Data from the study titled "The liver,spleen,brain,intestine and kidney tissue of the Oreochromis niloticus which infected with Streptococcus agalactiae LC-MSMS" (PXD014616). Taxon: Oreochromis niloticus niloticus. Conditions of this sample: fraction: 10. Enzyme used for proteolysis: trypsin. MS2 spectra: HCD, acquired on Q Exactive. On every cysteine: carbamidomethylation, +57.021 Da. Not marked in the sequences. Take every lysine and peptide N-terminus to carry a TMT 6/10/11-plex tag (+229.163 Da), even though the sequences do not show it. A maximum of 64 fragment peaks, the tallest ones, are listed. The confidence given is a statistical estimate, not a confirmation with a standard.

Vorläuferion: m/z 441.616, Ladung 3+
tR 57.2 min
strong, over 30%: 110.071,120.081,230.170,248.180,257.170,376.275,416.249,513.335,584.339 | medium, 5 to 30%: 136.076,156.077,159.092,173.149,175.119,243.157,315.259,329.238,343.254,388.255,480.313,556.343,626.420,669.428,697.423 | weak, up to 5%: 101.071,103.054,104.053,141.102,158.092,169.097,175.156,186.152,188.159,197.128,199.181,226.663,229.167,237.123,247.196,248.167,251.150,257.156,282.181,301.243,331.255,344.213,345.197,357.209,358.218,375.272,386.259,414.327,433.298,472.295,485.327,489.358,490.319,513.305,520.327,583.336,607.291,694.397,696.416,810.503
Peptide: WPALIHK (firm)
Modifications: only the fixed ones | Molecular formula: C59[13C]8H105N13[15N]2O12 | Monoisotopic mass: 1321.8276 Da | Protein match: FIIND domain-containing protein (LOC102081097, A0A669DYB5) | Location: 980-986 | Stretches of unproven order: none
Identified fragments: 110.071 (immonium H) | 141.102 (internal PA-CO) | 159.092 (immonium W) | 169.097 (internal PA) | 230.170 (intact tag) | 251.150 (internal IH) | 257.170 (y2++) | 282.181 (internal PAL) | 376.275 (y1) | 388.255 (a1) | 416.249 (b1) | 513.305 (b2) | 513.335 (y2) | 556.343 (a3) | 584.339 (b3) | 626.420 (y3) | 669.428 (a4) | 697.423 (b4) | 810.503 (b5)